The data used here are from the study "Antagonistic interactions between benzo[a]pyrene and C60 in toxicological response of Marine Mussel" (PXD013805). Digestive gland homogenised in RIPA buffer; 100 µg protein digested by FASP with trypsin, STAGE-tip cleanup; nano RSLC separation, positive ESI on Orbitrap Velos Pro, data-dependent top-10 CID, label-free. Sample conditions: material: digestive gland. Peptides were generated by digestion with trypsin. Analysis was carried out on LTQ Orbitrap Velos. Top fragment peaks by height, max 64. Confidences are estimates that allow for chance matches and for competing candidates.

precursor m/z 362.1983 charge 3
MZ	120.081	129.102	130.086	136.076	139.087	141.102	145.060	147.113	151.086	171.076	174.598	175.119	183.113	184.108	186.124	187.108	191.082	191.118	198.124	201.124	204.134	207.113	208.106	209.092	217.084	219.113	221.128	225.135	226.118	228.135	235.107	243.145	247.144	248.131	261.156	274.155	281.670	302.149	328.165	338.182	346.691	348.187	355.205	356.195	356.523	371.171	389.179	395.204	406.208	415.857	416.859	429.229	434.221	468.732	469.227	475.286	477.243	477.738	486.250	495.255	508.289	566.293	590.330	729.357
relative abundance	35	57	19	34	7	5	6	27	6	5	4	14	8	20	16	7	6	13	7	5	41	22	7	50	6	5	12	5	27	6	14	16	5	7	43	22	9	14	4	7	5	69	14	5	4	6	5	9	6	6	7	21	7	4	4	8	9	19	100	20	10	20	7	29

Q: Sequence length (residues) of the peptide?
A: Peptide length = 10 residues.

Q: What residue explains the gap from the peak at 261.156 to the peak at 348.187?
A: The interval measures 87.031 and matches serine (S), residue mass 87.032.

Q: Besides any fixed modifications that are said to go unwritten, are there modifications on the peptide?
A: None to report.

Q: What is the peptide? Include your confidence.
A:
- INKYAFSGGK (confident, 99%)

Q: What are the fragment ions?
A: 147.113 is y1; 204.134 is y2; 261.156 is y3; 348.187 is y4; 174.598 is y4^2+; 495.255 is y5; 248.131 is y5^2+; 566.293 is y6; 729.357 is y7; 429.229 is y8^2+; 486.250 is y9^2+; 228.135 is b2; 590.330 is b5; 129.102 is y1-H2O; 130.086 is y1-NH3; 186.124 is y2-H2O; 187.108 is y2-NH3; 243.145 is y3-H2O; 477.243 is y5-H2O; 477.738 is y9-NH3^2+; 356.195 is precursor-H2O^3+; 356.523 is precursor-NH3^3+; 145.060 is internal SG; 191.118 is internal AF-CO; 207.113 is internal YA-CO; 219.113 is internal AF; 235.107 is internal YA; 406.208 is internal NKY; 120.081 is imm. F; 136.076 is imm. Y

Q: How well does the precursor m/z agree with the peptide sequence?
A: The theoretical m/z is 362.1977, which gives an error of +1.6 ppm.